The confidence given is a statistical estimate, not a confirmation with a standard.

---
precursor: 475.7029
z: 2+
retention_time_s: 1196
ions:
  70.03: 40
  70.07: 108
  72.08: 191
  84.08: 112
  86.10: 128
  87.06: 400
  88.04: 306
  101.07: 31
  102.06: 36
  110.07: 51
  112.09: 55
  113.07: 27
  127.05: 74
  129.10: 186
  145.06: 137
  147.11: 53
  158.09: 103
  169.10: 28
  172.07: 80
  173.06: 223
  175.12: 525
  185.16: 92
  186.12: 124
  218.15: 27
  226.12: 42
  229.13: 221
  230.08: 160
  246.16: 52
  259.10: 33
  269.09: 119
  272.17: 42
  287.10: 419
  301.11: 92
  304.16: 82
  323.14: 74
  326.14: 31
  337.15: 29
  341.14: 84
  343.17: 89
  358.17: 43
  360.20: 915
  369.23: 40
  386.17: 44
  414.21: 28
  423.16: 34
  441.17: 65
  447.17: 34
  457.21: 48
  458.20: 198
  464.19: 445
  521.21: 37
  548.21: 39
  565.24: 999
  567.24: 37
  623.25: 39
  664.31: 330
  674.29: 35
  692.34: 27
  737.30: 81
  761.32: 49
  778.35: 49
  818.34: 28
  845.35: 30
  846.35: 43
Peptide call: DGNVTC[Carbamidomethyl]ER [0.99]
Modifications: carbamidomethylation on C6 | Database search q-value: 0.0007 | Species: Mus musculus | Residues the ladder does not order: D1-G2
Fragment annotation: 175.12 (y(1)), 304.16 (y(2)), 464.19 (y(3)), 565.24 (y(4)), 664.31 (y(5)), 778.35 (y(6)), 173.06 (b(2)), 287.10 (b(3)), 386.17 (b(4)), 158.09 (y(1)-17), 447.17 (y(3)-17), 548.21 (y(4)-17), 761.32 (y(6)-17), 818.34 (y(7)-17), 269.09 (b(3)-18), 88.04 (a(1)), 145.06 (a(2)), 259.10 (a(3)), 358.17 (a(4)), 172.07 (int. GN), 72.08 (immonium V), 87.06 (immonium N), 102.06 (immonium E), 112.09 (immonium R-17)

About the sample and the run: The sample was prepared from Mus musculus. Experimental condition: material: whole brain lysate immunoprecipitate; treatment: anti-Gαo IP, GDP; dose: 100 µM nucleotide; extract: gel plug in-gel tryptic digest. Digest: trypsin. The measurements used Q Exactive Plus as the mass spectrometer and HCD for fragmentation.